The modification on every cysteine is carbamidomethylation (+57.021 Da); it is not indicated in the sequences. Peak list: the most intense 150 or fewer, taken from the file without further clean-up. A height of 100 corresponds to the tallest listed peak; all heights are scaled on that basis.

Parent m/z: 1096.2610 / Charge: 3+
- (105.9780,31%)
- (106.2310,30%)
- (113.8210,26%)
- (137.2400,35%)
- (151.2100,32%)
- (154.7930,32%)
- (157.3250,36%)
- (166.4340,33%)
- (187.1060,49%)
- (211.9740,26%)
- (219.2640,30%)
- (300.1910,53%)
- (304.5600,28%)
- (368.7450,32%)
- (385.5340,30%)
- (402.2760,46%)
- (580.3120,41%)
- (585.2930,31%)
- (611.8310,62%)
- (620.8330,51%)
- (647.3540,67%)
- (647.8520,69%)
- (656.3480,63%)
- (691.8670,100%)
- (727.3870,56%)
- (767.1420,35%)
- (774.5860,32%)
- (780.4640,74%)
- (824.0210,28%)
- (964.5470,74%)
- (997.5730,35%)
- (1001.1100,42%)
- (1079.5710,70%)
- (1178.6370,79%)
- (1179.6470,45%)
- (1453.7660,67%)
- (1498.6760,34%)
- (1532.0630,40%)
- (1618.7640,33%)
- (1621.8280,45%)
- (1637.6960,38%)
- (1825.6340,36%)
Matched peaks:
964.5470: y9
1079.5710: y10
1178.6370: y11
1621.8280: y16
187.1060: b2
300.1910: b3
780.4640: b8
620.8330: b12^2
656.3480: b13^2
691.8670: b14^2
1453.7660: b15
727.3870: b15^2
611.8310: b12-H2O^2
647.3540: b13-H2O^2
647.8520: b13-H2O^2 M+1
1179.6470: y11 M+1
Proposed sequence: SVLVGRPAPDFTAAAVLGSGEIVDSFNLTAAIK (90%)
Calculated monoisotopic mass: 3285.7609 Da
Precursor error: +0.1 ppm
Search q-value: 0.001

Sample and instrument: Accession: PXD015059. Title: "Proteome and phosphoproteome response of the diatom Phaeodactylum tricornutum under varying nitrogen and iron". Sample conditions: organism: Phaeodactylum tricornutum; material: cells. The proteins underwent trypsin digestion. Note that the instrument was LTQ Orbitrap Velos.